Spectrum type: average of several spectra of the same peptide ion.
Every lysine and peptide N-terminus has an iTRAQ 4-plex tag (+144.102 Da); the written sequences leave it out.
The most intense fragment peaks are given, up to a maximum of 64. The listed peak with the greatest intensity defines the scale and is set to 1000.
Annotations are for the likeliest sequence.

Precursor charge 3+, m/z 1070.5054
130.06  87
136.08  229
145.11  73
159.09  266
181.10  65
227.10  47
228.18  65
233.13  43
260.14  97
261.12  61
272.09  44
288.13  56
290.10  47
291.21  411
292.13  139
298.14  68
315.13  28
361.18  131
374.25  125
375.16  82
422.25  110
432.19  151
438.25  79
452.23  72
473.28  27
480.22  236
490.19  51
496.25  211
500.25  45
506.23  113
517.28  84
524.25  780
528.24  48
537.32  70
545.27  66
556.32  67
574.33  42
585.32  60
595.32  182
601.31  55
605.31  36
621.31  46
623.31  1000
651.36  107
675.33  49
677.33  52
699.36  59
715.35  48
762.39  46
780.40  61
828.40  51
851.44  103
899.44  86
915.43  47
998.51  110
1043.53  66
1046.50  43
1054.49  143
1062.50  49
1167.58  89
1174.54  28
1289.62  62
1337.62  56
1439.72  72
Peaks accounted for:
y1: 291.21
y2: 422.25
y3: 585.32
y4: 699.36
y5: 828.40
y6: 899.44
y7: 1046.50
y9: 1337.62
b1: 260.14
b2: 361.18
b3: 524.25
b4: 623.31
b8: 1054.49
b9: 1167.58
b3-H2O: 506.23
b4-H2O: 605.31
a3: 496.25
a4: 595.32
int PY-CO: 233.13
int PY: 261.12
int SDS-H2O: 272.09
int SDS: 290.10
int YQ: 292.13
int AEN: 315.13
int PYN: 375.16
int PYNG: 432.19
int PYNGI: 545.27
Imm-Y: 136.08
Imm-W: 159.09
tag ion: 145.11
Likeliest peptide: DTYVPYNGIW(ox)TSDSIYQFAENYMK
Conf.: very strong
Elemental formula: C142[13C]6H209N31[15N]2O45S; Intensity explained: 68%

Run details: The sample was prepared from Plasmodium falciparum. Fragmentation | HCD.